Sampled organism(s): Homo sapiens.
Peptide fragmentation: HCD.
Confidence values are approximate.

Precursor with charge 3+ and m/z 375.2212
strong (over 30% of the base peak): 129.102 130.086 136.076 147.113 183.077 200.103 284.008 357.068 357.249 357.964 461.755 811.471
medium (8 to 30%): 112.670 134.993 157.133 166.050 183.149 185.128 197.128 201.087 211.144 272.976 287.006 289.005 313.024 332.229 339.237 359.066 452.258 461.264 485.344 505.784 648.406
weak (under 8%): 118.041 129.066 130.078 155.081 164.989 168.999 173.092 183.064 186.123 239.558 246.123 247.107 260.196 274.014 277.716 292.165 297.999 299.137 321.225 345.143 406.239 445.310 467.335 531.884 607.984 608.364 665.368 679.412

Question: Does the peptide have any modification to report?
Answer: No modifications to list.

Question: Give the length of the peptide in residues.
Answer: It contains 9 residues.

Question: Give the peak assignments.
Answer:
  147.113 y1 +K
  260.196 y2 +L
  357.249 y3 +P
  485.344 y4 +K
  648.406 y5 +Y
  811.471 y6 +Y
  406.239 y6++
  505.784 y8++ +AQ
  185.128 b2 +LA
  129.102 y1-H2O
  130.086 y1-NH3
  339.237 y3-H2O
  467.335 y4-H2O
  461.755 y7-NH3++
  157.133 a2
  136.076 immonium Y

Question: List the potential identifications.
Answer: LAQYYKPLK
ID confidence: 0.99

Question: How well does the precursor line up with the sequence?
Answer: That is an error of -1.7 ppm, since the calculated m/z is 375.2219.

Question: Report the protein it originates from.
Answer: Testis-specific gene 13 protein (TSGA13, Q96PP4), residues 58 to 66.

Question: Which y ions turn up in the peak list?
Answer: y1, y2, y3, y4, y5, y6 and y8.